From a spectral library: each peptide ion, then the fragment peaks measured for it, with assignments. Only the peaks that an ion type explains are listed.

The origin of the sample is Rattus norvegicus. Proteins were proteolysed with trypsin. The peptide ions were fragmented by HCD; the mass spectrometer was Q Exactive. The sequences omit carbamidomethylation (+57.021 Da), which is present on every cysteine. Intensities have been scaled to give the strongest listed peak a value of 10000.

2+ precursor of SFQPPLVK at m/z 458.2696
BEGIN PEAKS
[147.11, 2996] y1
[207.11, 10000] a2
[235.11, 1880] b2
[246.18, 798] y2
[456.32, 1885] y4
[553.37, 7456] y5
[664.40, 2681] y6-17
END PEAKS
Probability correct: 0.99

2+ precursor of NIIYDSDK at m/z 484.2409
BEGIN PEAKS
[147.11, 2235] y1
[200.14, 10000] a2
[228.13, 1443] b2
[251.10, 3545] int. YD-28
[279.10, 612] int. YD
[349.17, 2260] y3
[464.20, 1930] y4
[481.16, 586] int. YDSD
[627.26, 3848] y5
[706.34, 1110] b6
[722.33, 558] y6-18
[740.35, 5161] y6
END PEAKS
Probability correct: 0.99